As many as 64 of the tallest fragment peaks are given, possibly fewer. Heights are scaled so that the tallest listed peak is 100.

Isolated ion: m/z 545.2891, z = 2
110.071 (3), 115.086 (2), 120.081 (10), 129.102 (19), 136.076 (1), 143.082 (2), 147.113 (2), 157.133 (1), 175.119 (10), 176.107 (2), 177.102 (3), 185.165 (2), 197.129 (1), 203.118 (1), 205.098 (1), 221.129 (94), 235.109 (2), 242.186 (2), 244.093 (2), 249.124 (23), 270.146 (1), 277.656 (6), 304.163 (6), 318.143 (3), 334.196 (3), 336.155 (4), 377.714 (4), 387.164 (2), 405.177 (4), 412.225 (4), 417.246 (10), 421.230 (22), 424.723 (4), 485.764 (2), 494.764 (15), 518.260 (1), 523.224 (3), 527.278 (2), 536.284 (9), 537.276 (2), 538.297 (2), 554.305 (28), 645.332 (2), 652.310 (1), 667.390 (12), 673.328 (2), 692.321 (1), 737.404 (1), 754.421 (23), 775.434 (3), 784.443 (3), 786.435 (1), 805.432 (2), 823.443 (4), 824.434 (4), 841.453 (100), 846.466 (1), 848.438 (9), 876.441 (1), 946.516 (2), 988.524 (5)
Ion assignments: immonium H (110.071), immonium F (120.081), y1 (175.119), a2 (221.129), FS internal (235.109), b2 (249.124), y4 2+ (277.656), y2 (304.163), b3-H2O (318.143), y5 2+ (334.196), b3 (336.155), y6 2+ (377.714), b4-H2O (405.177), y7-H2O 2+ (412.225), y3 (417.246), y7 2+ (421.230), y8-H2O 2+ (485.764), y8 2+ (494.764), b5-H2O (518.260), prec-H2O 2+ (536.284), y4-NH3 (537.276), y4 (554.305), a6 (645.332), y5 (667.390), b6 (673.328), y6 (754.421), y7-H2O (823.443), y7-NH3 (824.434), y7 (841.453), y8 (988.524)
Best match: TFSSLHIER
Estimated probability: 99%
Intensity explained: 83%; Cleavages seen: 8 of 8; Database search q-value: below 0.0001; Protein match: Dolichyl-phosphate beta-glucosyltransferase (Alg5, Q9DB25); Organism: Mus musculus; Residues whose order the peaks leave open: none

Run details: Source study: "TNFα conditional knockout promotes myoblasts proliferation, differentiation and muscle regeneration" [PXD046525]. The sample originates from Mus musculus. Conditions of this sample: material: primary myoblasts; genotype: floxed control (Tnf flox); time: 2 days differentiation; extract: cytoplasmic protein fraction. Digestion was done with trypsin. The fragmentation method was HCD, and the measurements were made on Orbitrap Exploris 480.